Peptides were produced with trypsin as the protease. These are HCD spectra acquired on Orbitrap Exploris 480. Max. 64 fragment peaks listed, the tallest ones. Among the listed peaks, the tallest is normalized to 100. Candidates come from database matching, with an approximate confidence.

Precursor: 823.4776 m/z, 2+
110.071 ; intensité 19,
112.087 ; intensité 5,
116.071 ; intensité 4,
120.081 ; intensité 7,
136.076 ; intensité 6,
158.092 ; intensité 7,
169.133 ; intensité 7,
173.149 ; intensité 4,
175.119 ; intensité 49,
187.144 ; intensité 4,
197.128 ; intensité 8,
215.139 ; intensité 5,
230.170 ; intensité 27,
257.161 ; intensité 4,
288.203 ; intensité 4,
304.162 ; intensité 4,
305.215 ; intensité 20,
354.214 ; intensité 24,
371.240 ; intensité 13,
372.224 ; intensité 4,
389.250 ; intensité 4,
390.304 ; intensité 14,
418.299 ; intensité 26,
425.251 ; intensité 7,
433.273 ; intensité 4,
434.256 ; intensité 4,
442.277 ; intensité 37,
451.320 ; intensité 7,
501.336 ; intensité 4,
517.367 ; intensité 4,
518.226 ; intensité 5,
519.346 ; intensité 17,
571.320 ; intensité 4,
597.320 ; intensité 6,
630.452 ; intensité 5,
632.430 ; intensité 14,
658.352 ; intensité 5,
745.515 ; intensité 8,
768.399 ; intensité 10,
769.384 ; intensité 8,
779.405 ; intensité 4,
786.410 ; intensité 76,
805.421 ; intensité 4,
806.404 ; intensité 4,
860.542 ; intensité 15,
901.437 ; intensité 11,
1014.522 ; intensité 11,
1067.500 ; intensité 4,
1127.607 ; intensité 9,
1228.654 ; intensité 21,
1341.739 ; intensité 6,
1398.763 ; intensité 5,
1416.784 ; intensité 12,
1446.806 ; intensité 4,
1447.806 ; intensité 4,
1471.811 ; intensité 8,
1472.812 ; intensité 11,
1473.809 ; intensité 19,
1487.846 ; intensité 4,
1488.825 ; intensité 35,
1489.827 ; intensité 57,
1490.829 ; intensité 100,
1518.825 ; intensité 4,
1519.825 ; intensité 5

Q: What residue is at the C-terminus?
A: Arginine, i.e. R.

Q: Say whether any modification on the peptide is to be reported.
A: Yes. What should be reported: a TMTpro tag on the N-terminus.

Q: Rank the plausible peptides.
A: [+304.2071]-LTILDQSEAPVR
How sure: almost certain, 99%

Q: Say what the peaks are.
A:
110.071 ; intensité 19 ?,
112.087 ; intensité 5 imm. R-NH3,
116.071 ; intensité 4 ?,
120.081 ; intensité 7 ?,
136.076 ; intensité 6 ?,
158.092 ; intensité 7 y1-NH3,
169.133 ; intensité 7 int. PV-CO,
173.149 ; intensité 4 ?,
175.119 ; intensité 49 y1,
187.144 ; intensité 4 int. TI-CO,
197.128 ; intensité 8 int. PV,
215.139 ; intensité 5 int. TI,
230.170 ; intensité 27 ?,
257.161 ; intensité 4 y2-NH3,
288.203 ; intensité 4 ?,
304.162 ; intensité 4 ?,
305.215 ; intensité 20 intact tag,
354.214 ; intensité 24 y3-NH3,
371.240 ; intensité 13 y3,
372.224 ; intensité 4 ?,
389.250 ; intensité 4 ?,
390.304 ; intensité 14 a1,
418.299 ; intensité 26 b1,
425.251 ; intensité 7 y4-NH3,
433.273 ; intensité 4 ?,
434.256 ; intensité 4 ?,
442.277 ; intensité 37 y4,
451.320 ; intensité 7 ?,
501.336 ; intensité 4 b2-H2O,
517.367 ; intensité 4 ?,
518.226 ; intensité 5 ?,
519.346 ; intensité 17 b2,
571.320 ; intensité 4 y5,
597.320 ; intensité 6 ?,
630.452 ; intensité 5 ?,
632.430 ; intensité 14 b3,
658.352 ; intensité 5 y6,
745.515 ; intensité 8 b4,
768.399 ; intensité 10 y7-H2O,
769.384 ; intensité 8 y7-NH3,
779.405 ; intensité 4 ?,
786.410 ; intensité 76 y7,
805.421 ; intensité 4 ?,
806.404 ; intensité 4 ?,
860.542 ; intensité 15 b5,
901.437 ; intensité 11 y8,
1014.522 ; intensité 11 y9,
1067.500 ; intensité 4 ?,
1127.607 ; intensité 9 y10,
1228.654 ; intensité 21 y11,
1341.739 ; intensité 6 ?,
1398.763 ; intensité 5 ?,
1416.784 ; intensité 12 ?,
1446.806 ; intensité 4 ?,
1447.806 ; intensité 4 ?,
1471.811 ; intensité 8 ?,
1472.812 ; intensité 11 ?,
1473.809 ; intensité 19 ?,
1487.846 ; intensité 4 ?,
1488.825 ; intensité 35 ?,
1489.827 ; intensité 57 ?,
1490.829 ; intensité 100 ?,
1518.825 ; intensité 4 ?,
1519.825 ; intensité 5 ?

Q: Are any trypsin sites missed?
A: None present.

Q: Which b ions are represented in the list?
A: b1, b2, b3, b4 and b5.

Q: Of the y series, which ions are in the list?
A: y1, y3, y4, y5, y6, y7, y8, y9, y10 and y11.

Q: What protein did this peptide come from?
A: TNF receptor-associated factor 6 (TRAF6, Q9Y4K3), residues 432 to 443.